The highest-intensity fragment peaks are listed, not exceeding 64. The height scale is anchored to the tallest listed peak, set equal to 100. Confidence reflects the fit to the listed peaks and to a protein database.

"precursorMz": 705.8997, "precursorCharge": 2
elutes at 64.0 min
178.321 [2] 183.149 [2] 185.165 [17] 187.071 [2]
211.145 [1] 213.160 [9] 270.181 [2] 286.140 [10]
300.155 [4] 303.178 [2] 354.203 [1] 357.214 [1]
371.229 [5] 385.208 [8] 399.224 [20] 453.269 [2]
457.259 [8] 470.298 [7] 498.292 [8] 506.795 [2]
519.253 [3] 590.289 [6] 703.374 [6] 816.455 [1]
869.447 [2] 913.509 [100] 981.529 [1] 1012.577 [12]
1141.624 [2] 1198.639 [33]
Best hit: VIGEVPILASEQR [near certain, 99%]
PTMs: none | Molecular formula: C62H107N17O20 | Monoisotopic mass: 1409.7878 Da | Matched intensity: 94% | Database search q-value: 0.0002 | Stretches of unproven order: V1-I2, S10-E11, Q12-R13
Peak annotations: 303.18 y2 +QR; 519.25 y4 +SE; 590.29 y5 +A; 703.37 y6 +L; 816.46 y7 +I; 913.51 y8 +P; 457.26 y8++; 1012.58 y9 +V; 506.80 y9++; 1141.62 y10 +E; 1198.64 y11 +G; 213.16 b2 +VI; 270.18 b3 +G; 399.22 b4 +E; 498.29 b5 +V; 185.17 a2; 371.23 a4; 470.30 a5; 183.15 internal PI-CO; 187.07 internal GE; 211.15 internal PI; 286.14 internal GEV; 300.16 internal IGE

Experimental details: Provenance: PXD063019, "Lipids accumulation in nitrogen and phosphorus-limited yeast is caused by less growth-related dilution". Species in the dataset: Yarrowia lipolytica and Rhodotorula toruloides. Digest: trypsin. Which fragmentation method? HCD.